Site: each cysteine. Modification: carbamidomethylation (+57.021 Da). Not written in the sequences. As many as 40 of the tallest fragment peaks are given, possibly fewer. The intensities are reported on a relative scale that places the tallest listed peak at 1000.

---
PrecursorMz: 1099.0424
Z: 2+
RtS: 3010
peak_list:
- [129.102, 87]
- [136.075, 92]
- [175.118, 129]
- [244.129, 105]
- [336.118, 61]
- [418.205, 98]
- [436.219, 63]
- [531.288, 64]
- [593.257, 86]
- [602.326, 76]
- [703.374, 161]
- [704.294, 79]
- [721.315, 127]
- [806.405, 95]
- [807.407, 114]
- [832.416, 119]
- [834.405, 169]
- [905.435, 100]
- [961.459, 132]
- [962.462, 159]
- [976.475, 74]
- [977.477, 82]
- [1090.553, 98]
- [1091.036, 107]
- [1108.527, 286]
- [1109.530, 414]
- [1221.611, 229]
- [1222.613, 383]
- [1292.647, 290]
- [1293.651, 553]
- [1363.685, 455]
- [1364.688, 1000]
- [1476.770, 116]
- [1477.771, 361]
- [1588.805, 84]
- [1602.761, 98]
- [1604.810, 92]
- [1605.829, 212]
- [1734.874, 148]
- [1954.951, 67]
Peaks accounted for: 175.118 [y1] | 418.205 [y3] | 531.288 [y4] | 602.326 [y5] | 703.374 [y6] | 832.416 [y7] | 961.459 [y8] | 1108.527 [y9] | 1221.611 [y10] | 1292.647 [y11] | 1363.685 [y12] | 1476.770 [y13] | 977.477 [y17^2+] | 244.129 [b2] | 593.257 [b5] | 721.315 [b6] | 834.405 [b7] | 905.435 [b8] | 976.475 [b9] | 704.294 [b6-NH3] | 806.405 [a7] | 336.118 [internal DGY] | 136.075 [Y immonium] | 962.462 [y8 iso1]
Leading candidate: KDGYEQIAALFEETAINER (0.99)
Modified residues: none; Theoretical neutral mass: 2196.0699 Da; Explained intensity: 47%; Backbone bonds with an ion: 14 of 18

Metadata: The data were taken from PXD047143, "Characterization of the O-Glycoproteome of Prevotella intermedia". Derived from Prevotella intermedia ATCC 25611 = DSM 20706. Sample details: strain: ATCC 25611. Peptides were generated by digestion with trypsin. Precursors were fragmented using HCD; instrument: Orbitrap Fusion Lumos.